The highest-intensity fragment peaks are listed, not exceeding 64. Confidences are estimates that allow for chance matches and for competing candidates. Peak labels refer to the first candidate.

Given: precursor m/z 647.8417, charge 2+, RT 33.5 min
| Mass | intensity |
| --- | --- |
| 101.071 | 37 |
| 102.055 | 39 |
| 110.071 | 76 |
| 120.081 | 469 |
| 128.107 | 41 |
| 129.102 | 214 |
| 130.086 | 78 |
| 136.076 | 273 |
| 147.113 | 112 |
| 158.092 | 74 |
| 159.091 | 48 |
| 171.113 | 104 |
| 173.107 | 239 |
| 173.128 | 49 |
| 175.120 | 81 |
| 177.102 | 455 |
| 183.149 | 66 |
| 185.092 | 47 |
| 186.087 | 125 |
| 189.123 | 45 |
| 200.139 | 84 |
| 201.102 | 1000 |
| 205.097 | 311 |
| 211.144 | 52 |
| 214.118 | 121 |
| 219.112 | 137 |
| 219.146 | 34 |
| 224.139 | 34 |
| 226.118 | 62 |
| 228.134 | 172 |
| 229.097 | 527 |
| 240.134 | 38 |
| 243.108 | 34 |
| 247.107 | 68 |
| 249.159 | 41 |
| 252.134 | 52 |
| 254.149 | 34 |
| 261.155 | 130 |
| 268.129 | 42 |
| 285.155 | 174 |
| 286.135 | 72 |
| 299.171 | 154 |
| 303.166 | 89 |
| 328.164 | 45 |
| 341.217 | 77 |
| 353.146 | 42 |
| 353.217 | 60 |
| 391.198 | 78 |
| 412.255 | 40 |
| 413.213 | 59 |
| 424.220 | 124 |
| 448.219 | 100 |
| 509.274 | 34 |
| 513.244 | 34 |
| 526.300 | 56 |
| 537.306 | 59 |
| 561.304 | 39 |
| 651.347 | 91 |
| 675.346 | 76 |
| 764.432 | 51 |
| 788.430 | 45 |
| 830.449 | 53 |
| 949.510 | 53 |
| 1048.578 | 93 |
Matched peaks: y1 at 147.113, y2 at 261.155, y3 at 424.220, y4 at 537.306, y5 at 651.347, y6 at 764.432, y8 at 949.510, y9 at 1048.578, b2 at 247.107, y1-H2O at 129.102, y1-NH3 at 130.086, b2-H2O at 229.097, b3-H2O at 328.164, b5-H2O at 513.244, a2 at 219.112, int(VNA) at 285.155, int(NAI) at 299.171, int(INL) at 341.217, int(NLY) at 391.198, int(AINL) at 412.255, int(NAIN) at 413.213, immonium F at 120.081, immonium Y at 136.076
First choice: [Acetyl]-GFVNAINLYNK (medium)

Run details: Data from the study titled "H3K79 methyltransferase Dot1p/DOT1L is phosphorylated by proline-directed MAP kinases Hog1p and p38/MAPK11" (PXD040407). The specimen is from Saccharomyces cerevisiae. Experimental condition: material: purified Dot1p protein (gel band). The proteins had been digested by trypsin. Acquired on Q Exactive HF.